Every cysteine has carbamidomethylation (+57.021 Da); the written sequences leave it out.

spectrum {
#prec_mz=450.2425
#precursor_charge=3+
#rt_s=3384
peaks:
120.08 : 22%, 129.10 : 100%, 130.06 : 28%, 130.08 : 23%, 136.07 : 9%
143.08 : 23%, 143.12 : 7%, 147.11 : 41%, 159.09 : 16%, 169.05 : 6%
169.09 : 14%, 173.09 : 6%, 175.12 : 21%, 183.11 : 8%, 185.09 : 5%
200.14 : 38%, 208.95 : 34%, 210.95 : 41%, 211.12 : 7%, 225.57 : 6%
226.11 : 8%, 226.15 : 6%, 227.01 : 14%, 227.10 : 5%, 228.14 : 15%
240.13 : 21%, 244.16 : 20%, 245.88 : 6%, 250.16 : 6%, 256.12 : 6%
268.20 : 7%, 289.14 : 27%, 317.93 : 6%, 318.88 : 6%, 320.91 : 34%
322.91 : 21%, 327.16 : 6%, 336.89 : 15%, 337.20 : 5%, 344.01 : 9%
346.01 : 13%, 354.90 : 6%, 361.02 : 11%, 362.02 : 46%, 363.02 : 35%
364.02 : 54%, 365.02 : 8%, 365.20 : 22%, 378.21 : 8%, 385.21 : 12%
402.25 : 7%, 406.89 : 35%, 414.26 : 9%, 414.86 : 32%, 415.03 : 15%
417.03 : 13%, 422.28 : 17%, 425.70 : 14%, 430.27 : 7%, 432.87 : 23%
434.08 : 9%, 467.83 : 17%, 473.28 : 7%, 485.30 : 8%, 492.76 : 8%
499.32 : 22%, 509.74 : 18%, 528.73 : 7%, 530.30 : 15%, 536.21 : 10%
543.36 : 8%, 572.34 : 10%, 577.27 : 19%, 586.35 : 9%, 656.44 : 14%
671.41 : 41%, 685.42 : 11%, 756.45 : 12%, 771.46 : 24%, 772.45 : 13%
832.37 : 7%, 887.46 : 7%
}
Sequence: ARHPDWSPAAIK, 99%
Modifications: none
Molecular formula: C61H93N19O16
Calculated mass: 1347.7048 Da
Precursor error: +0.7 ppm
Backbone bonds with an ion: 8 of 11
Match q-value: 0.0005
Neutral mass: 1347.706 Da
Stretches of unproven order: A1-R2, P8-A9, A10-I11
Labelled peaks:
- y1, 147.11
- y5, 499.32
- y5^2+, 250.16
- y6, 586.35
- y8, 887.46
- y9^2+, 492.76
- b2, 228.14
- b3, 365.20
- b3^2+, 183.11
- b5, 577.27
- b5^2+, 289.14
- b7^2+, 425.70
- b9^2+, 509.74
- y1-18, 129.10
- y1-17, 130.08
- y7-17^2+, 378.21
- b2-17, 211.12
- b7-18, 832.37
- a3, 337.20
- internal PAA, 240.13
- internal SPAA, 327.16
- imm. W, 159.09

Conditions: Experimental condition: organism: Nicotiana benthamiana. Protein digestion was performed with trypsin. Measured on Orbitrap Exploris 480 (HCD).